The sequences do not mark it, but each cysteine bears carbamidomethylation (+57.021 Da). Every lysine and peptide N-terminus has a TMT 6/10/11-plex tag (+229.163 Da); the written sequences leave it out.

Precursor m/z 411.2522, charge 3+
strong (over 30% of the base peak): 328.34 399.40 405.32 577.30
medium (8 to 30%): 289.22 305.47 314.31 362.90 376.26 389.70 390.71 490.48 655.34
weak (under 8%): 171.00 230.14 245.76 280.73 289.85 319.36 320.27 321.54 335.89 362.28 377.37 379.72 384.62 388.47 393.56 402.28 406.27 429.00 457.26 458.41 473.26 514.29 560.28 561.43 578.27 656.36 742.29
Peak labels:
mz,ion
376.26,y1
490.48,y2
245.76,y2++
577.30,y3
289.22,y3++
457.26,b2
655.34,b4
328.34,b4++
473.26,y2-NH3
560.28,y3-NH3
319.36,b4-H2O++
362.90,b5-H2O++
405.32,precursor-H2O+++
377.37,y1 13C
458.41,b2 13C
578.27,y3 13C
656.36,b4 13C
Peptide: LNPTSNK (very likely)
Chemical formula: C48[13C]8H96N12[15N]2O16
Bond coverage: 4 of 6
Source protein: Tight junction protein 2 (TJP2, Q9UDY2)
Position in protein: 828-834
Species: Homo sapiens
Precursor neutral mass: 1230.735 Da

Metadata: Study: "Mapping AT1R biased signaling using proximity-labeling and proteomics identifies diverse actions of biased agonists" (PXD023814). Biological source: Homo sapiens. Experimental condition: material: cells (streptavidin-enriched proximity-labeled proteins); genotype: doxycycline-inducible AT1R-APEX overexpression; extract: biotin-streptavidin enrichment; method: TMT multiplexed labeling, Orbitrap. Enzyme used for proteolysis: trypsin. Acquired with CID fragmentation. Fragment m/z values are accurate only to about 0.5.